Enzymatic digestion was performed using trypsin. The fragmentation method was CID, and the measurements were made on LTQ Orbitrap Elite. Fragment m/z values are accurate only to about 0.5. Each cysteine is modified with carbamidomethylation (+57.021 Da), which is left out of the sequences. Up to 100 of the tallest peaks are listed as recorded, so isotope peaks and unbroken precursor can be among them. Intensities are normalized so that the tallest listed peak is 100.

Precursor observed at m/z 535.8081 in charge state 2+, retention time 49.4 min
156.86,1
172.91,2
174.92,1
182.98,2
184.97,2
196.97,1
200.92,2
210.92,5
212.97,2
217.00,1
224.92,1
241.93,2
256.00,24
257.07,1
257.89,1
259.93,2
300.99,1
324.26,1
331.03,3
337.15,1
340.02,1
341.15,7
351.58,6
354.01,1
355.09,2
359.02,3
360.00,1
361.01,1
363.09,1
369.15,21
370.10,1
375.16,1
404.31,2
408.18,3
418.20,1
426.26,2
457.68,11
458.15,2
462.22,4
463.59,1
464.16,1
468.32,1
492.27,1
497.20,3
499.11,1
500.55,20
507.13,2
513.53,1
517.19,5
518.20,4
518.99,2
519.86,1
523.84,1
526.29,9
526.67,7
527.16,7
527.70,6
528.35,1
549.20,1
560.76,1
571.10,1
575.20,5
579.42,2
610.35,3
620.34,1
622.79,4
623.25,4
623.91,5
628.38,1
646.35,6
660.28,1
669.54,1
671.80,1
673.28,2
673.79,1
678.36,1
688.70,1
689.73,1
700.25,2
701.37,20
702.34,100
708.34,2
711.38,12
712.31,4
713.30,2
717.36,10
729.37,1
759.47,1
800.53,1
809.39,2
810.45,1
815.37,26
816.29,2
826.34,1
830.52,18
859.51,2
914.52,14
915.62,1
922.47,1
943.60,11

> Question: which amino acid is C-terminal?
It is lysine (K).

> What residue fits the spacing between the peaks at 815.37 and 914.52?
The residue mass of valine (V) is 99.07, which matches the gap of 99.15.

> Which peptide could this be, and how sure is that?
{"GVVIPLEESK": "99%"}

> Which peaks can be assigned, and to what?
- b3, 256.00
- a4, 341.15
- y6^2, 351.58
- b4, 369.15
- b4 13C, 370.10
- y7^2, 408.18
- y8^2, 457.68
- y6, 702.34
- a8, 809.39
- y7, 815.37
- y7 13C, 816.29
- y8, 914.52
- y8 13C, 915.62

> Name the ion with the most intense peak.
The peak at m/z 702.34 belongs to y6, i.e. the last 6 residues (PLEESK), charge 1+.